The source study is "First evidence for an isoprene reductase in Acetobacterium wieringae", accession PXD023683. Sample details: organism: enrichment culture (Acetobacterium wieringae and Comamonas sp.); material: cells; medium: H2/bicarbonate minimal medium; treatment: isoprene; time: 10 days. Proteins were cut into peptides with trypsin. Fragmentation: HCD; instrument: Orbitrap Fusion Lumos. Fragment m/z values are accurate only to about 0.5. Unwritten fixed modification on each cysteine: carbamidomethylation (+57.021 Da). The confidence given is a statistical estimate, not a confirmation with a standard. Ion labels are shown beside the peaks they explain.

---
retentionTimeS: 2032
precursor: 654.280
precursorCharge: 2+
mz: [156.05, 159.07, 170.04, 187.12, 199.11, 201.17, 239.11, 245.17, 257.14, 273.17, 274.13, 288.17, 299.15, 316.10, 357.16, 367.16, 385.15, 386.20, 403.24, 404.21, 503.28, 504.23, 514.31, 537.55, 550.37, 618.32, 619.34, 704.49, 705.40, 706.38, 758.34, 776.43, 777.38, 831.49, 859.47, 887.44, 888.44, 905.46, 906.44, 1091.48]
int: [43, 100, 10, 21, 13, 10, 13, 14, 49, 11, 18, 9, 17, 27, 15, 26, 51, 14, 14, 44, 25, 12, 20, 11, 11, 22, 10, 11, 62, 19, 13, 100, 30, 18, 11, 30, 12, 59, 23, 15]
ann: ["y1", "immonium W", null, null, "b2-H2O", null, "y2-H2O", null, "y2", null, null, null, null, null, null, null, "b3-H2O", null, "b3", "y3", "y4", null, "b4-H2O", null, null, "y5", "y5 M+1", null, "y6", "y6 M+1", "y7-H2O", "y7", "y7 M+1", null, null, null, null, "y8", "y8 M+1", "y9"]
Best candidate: ESWEASDVFTH (prob. 99%)
Mods: none
Molecular formula: C58H78N14O21
Explained intensity: 70%